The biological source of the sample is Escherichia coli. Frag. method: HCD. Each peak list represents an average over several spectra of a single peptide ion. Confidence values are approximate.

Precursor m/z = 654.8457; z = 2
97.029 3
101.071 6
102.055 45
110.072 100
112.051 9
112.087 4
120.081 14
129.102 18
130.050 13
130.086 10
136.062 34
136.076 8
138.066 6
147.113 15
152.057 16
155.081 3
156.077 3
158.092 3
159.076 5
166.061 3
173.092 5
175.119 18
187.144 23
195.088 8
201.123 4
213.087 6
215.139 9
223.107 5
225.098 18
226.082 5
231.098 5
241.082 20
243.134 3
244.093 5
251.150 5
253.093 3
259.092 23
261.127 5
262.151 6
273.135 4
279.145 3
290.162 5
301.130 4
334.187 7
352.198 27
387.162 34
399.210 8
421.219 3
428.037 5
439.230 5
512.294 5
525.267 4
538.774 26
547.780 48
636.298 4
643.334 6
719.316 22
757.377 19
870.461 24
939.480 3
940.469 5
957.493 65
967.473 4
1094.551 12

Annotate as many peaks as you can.
y1 175.119
y2 262.151
y3 399.210
y4 512.294
y5 643.334
y6 757.377
y7 870.461
y8 957.493
y9 1094.551
y9(2+) 547.780
b2 215.139
b3 352.198
b4 439.230
y1-NH3 158.092
y8-H2O 939.480
y8-NH3 940.469
y9-H2O(2+) 538.774
b3-H2O 334.187
b4-H2O 421.219
a2 187.144
SL internal 201.123
HS internal 225.098
LH internal 251.150
imm. H 110.072
imm. R-NH3 112.087

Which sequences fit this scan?
- TLHSLNMLHSR [99%]

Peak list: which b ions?
b2, b3 and b4.

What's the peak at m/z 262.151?
m/z 262.151, ion y2, the last 2 residues (SR), charge 1+.

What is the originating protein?
Lysine-sensitive aspartokinase 3 (lysC, P08660), residues 312 to 322.